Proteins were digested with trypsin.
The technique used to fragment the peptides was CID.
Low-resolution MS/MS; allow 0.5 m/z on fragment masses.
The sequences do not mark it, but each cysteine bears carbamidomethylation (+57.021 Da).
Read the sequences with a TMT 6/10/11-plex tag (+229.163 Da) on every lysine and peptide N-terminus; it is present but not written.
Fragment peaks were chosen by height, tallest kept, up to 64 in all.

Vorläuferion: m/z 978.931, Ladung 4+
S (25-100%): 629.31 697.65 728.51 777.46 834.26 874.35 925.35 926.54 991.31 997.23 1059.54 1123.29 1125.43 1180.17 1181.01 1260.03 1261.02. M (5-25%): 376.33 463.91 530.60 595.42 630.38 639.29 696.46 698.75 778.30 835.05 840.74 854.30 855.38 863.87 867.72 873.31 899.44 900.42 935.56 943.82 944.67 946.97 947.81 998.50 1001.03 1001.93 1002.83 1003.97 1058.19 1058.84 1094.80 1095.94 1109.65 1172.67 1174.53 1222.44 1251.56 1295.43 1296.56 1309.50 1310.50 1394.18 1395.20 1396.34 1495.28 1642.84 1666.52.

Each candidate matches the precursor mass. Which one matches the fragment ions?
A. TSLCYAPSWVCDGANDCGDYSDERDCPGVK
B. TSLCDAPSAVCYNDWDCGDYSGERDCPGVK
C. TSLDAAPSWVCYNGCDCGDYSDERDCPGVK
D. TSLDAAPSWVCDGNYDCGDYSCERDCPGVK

A

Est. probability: 99%
Ion assignments:
  376.33 y1
  595.42 y8^2
  629.31 y4
  630.38 y4 13C
  696.46 y10^2
  840.74 y20^3
  854.30 b5
  863.87 y13^2 or b13^2
  925.35 b6
  935.56 y22^3
  997.23 y24^3
  1058.84 y16^2
  1109.65 b8
  1172.67 y8-NH3
  1180.17 y19^2 or b19^2
  1260.03 y20^2
  1295.43 b9
  1296.56 b9 13C
  1309.50 y21^2
  1642.84 b26^2